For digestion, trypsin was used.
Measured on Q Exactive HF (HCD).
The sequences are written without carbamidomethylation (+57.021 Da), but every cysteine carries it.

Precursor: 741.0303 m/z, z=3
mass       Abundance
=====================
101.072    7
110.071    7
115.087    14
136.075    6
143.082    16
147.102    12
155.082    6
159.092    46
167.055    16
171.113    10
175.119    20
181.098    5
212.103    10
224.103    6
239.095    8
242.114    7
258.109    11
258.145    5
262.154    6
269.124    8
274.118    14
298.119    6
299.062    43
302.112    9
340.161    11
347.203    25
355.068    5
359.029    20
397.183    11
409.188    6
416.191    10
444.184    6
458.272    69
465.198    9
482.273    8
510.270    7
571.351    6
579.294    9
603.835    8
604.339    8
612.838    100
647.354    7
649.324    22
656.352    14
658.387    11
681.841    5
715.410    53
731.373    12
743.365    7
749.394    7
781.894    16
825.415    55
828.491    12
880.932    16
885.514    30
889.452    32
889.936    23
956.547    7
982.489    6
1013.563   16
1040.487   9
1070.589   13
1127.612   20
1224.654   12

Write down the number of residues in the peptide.
Peptide length = 20 residues.

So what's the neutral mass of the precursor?
Subtract 1.00728 from the m/z and multiply the result by 3: 2220.069 Da.

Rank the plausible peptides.
AADWQSTVQATYRPPSDATR (confidence 0.99)

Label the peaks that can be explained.
ion	m/z
y1	175.119
y3	347.203
y7	743.365
y12++	681.841
y13++	731.373
y14++	781.894
y15++	825.415
y16++	889.452
y17++	982.489
b2	143.082
b3	258.109
b4	444.184
y16-NH3++	880.932
b10-H2O	1040.487
a2	115.087
a4	416.191
Q immonium	101.072
Y immonium	136.075
W immonium	159.092

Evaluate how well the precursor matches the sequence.
Against the calculated m/z of 741.0259, the error is +5.9 ppm.

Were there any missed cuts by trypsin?
No missed sites.